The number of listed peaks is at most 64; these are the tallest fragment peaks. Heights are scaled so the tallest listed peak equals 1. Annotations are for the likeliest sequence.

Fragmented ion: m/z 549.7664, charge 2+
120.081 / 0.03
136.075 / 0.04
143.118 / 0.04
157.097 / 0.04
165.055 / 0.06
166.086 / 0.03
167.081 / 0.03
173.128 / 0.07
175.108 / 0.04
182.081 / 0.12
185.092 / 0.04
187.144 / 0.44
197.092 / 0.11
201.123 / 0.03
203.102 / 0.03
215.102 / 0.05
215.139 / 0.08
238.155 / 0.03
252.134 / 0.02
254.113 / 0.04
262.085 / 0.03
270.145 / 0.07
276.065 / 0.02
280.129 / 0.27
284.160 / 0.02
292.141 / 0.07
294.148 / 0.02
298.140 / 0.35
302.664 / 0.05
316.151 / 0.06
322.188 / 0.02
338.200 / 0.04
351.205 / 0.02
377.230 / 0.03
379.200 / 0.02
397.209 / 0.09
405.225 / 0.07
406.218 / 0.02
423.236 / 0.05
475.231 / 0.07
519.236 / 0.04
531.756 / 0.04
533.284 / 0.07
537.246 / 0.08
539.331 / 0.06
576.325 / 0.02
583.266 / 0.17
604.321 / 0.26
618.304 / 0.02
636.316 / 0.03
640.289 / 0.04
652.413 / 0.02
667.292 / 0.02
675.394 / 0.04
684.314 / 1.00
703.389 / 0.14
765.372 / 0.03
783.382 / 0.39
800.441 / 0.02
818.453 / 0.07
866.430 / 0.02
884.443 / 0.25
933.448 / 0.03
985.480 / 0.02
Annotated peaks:
y1 +F: 166.086
y2 +R: 322.188
y3 +T: 423.236
y4 +C[Carbamidomethyl]: 583.266
y5 +T: 684.314
y6 +V: 783.382
y8 +TT: 985.480
b2 +[Acetyl]-AT: 215.102
b3 +T: 316.151
b8: 933.448
y3-H2O: 405.225
y5-NH3: 667.292
y6-H2O: 765.372
b2-H2O: 197.092
b3-H2O: 298.140
b4-H2O: 397.209
int TV-CO: 173.128
int TT-CO: 175.108
int TT-H2O: 185.092
int TV: 201.123
int TT: 203.102
int TC[Carbamidomethyl]: 262.085
int TC[Carbamidomethyl]TR: 519.236
imm. F: 120.081
Interpretation: [Acetyl]-ATTVTC[Carbamidomethyl]TRF
Probability: 99%
Runners-up: none found
Elemental formula: C46H75N13O16S
Calculated monoisotopic mass: 1097.5175 Da
Mass error: +0.6 ppm
Explained intensity: 50%
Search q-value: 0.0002
Organism: Homo sapiens
Order not fixed by the main ion series: none

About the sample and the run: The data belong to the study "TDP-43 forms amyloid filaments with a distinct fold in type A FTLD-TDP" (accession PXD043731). The sample was sourced from Homo sapiens. Proteins were proteolysed with chymotrypsin. Fragmentation was carried out by HCD, with Orbitrap Eclipse as the instrument.